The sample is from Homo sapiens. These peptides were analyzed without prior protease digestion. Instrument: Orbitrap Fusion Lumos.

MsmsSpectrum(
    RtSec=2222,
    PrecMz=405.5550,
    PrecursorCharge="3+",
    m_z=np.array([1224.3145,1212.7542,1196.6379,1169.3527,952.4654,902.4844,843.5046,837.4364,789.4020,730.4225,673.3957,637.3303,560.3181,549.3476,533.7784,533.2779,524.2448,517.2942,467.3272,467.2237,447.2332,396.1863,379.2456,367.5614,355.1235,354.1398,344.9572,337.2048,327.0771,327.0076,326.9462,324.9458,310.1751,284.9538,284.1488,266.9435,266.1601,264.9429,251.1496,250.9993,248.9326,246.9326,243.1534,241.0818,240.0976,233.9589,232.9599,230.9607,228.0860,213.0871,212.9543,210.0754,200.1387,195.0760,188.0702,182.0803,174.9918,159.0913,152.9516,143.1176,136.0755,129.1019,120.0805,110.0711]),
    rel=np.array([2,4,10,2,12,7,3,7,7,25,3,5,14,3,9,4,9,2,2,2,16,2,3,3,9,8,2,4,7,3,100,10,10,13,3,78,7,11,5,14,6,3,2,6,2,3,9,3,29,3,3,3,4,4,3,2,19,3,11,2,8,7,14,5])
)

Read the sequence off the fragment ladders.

At charge 3+, a precursor m/z of 405.5550 gives a neutral mass of 1213.643 Da.

Beginning at water plus a proton (19.018), read the y ions from the C-terminus:
y1 182.0803: +163.0625 = Y
y2 310.1751: +128.0948 = K
y3 447.2332: +137.0581 = H
y4 560.3181: +113.0849 = L/I
y5 673.3957: +113.0776 = L/I
y6 730.4225: +57.0268 = G
y7 843.5046: +113.0821 = L/I
Step from the final y ion to the whole peptide (MH+): 371.15 = a stretch that the mass alone does not identify

Sequence with mass gaps: <371.15>LGLLHKY. L stands for leucine or isoleucine, which have the same mass.

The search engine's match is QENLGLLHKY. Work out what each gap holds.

371.15 Da is QEN, whose residues add up to 371.144.
Whole peptide: calculated 1213.646 Da, measured 1213.643.

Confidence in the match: 0.99
Fragment annotation: [(110.0711, "imm H"), (136.0755, "imm Y"), (182.0803, "y(1)"), (240.0976, "b(2)-H2O"), (241.0818, "b(2)-NH3"), (310.1751, "y(2)"), (337.2048, "y(5)++"), (354.1398, "b(3)-H2O"), (355.1235, "b(3)-NH3"), (379.2456, "internal-LHK"), (447.2332, "y(3)"), (467.2237, "b(4)-H2O"), (517.2942, "b(9)++"), (524.2448, "b(5)-H2O"), (560.3181, "y(4)"), (637.3303, "b(6)-H2O"), (673.3957, "y(5)"), (730.4225, "y(6)"), (843.5046, "y(7)")]